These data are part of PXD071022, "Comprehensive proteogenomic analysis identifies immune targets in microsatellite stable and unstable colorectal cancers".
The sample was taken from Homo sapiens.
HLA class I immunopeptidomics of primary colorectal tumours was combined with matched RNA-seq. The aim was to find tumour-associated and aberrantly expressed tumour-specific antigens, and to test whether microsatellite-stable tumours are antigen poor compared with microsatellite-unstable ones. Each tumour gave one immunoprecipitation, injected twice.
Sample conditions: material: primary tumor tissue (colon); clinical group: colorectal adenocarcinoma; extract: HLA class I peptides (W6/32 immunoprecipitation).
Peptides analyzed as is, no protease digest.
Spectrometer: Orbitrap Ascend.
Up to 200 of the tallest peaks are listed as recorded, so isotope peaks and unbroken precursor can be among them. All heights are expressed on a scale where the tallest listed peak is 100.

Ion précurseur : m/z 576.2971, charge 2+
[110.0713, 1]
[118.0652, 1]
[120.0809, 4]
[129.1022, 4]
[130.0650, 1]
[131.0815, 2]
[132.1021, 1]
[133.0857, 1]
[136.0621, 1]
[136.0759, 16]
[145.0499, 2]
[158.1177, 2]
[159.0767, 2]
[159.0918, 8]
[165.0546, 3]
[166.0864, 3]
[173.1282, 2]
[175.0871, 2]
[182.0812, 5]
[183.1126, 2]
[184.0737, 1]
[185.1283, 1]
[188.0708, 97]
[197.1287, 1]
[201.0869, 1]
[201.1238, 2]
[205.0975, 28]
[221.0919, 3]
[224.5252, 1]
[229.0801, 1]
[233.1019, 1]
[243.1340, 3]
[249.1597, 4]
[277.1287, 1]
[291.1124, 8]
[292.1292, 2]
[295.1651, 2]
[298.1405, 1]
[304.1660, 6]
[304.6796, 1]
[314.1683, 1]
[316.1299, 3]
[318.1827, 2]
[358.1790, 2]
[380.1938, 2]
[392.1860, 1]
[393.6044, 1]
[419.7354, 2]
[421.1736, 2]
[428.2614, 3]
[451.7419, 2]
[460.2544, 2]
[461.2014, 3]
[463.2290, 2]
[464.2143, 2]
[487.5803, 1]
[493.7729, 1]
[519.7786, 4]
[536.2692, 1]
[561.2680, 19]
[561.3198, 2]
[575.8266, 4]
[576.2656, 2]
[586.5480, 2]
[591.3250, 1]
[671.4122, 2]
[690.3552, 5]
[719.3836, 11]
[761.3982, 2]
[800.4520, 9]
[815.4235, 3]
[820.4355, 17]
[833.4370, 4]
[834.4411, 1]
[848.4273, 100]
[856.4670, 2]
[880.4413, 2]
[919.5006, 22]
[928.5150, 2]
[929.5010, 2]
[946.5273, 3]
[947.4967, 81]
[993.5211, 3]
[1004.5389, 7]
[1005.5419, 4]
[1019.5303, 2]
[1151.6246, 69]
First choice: SAIRYQEVW - 99%
Modifications: none; Calculated mass: 1150.5771 Da; Mass error: +2.2 ppm; Explained intensity: 50%; Bond coverage: 6 of 8; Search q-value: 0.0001; Protein: Inactive tyrosine-protein kinase PEAK1 (PEAK1, Q9H792); Organism: Homo sapiens
Ions assigned: a2 (131.08) | imm Y (136.08) | b2 (159.08) | imm W (159.09) | int(AI) (185.13) | y1 (205.10) | int(YQ) (292.13) | y2 (304.17) | int(YQE) (421.17) | b4 (428.26) | y4 (561.27) | b5 (591.33) | b6 (719.38) | a7 (820.44) | b7 (848.43) | a8 (919.50) | b8 (947.50) | y7 (993.52)